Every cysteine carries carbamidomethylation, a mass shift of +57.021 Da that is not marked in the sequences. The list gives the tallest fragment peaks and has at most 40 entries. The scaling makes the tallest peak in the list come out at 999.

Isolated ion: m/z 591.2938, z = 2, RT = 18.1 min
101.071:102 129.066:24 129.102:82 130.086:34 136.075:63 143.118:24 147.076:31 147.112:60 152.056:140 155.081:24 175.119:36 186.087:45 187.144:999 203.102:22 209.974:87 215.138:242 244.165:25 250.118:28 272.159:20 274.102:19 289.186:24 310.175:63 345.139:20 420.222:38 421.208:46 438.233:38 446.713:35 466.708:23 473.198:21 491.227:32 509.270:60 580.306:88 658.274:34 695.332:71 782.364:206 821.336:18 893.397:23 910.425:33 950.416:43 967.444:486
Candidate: TLGQSDAAQYK (confident)
Chemical formula: C50H80N14O19
Calculated monoisotopic mass: 1180.5724 Da
Cleavages seen: 9 of 10
Protein: Fasciclin-2-like isoform X1 (LOC116302270, A0A6P8ILU3)
Position in protein: 280-290
Neutral mass: 1180.573 Da
Residues the ladder does not order: T1-L2
Marked peaks: immonium Q 101.07, y1-18 129.10, y1-17 130.09, immonium Y 136.08, y1 147.11, int. GQ 186.09, a2 187.14, b2 215.14, a3 244.17, b3 272.16, int. SDA 274.10, y2 310.18, int. SDAA 345.14, y3-18 420.22, y3-17 421.21, y3 438.23, y8-18^2 446.71, y4 509.27, y5 580.31, y6 695.33, y7 782.36, y8-17 893.40, y8 910.43, y9-17 950.42, y9 967.44

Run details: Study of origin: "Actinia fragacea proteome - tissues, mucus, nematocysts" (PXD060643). Species of origin: Actinia fragacea. Sample conditions: extract: SDT buffer protein extract, trypsin digest. Digestion protease: trypsin. Instrument of acquisition: Q Exactive HF.